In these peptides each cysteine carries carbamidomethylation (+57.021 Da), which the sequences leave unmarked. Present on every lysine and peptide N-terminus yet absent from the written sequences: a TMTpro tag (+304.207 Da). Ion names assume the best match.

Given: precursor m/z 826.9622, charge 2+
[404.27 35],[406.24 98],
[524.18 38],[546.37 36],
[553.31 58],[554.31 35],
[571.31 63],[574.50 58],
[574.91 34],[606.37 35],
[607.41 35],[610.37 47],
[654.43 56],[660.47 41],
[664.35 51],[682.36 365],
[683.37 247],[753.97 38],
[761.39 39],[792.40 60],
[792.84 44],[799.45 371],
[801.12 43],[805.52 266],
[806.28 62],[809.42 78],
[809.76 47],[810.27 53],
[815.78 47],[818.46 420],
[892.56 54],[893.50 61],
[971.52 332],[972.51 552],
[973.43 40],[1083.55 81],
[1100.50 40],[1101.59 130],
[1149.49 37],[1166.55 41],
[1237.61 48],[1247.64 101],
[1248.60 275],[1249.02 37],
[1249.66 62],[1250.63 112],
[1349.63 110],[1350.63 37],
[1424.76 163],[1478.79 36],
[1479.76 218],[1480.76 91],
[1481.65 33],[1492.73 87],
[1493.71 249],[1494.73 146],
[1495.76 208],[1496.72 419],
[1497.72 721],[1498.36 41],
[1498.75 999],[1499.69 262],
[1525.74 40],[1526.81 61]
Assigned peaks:
m/z 406.24: b1
m/z 553.31: b2
m/z 571.31: y5-H2O
m/z 654.43: a3
m/z 660.47: y6
m/z 664.35: b3-H2O
m/z 682.36: b3
m/z 892.56: b5
m/z 971.52: y9
m/z 1083.55: y10-NH3
m/z 1100.50: y10
m/z 1247.64: y11
m/z 1349.63: b10
m/z 1350.63: b10 iso1
m/z 1478.79: b11
Top hit: TFEPLTATAIER, probability 99%
Modified residues: only the fixed ones
Molecular formula: C68[13C]7H122N16[15N]2O23
Calculated monoisotopic mass: 1651.9106 Da
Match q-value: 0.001
Protein: Succinate-semialdehyde dehydrogenase [NAD], Succinate-semialdehyde dehydrogenase [NAD(P)+] (KY5_7320c, A0A291QL97)
Measured neutral mass: 1651.910 Da
Residues whose order the peaks leave open: P4-L5, A7-I10

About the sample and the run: The origin of the sample is Streptomyces formicae. Cleaved with trypsin. Instrument: Orbitrap Eclipse (fragmentation by CID). Fragment m/z values are accurate only to about 0.5.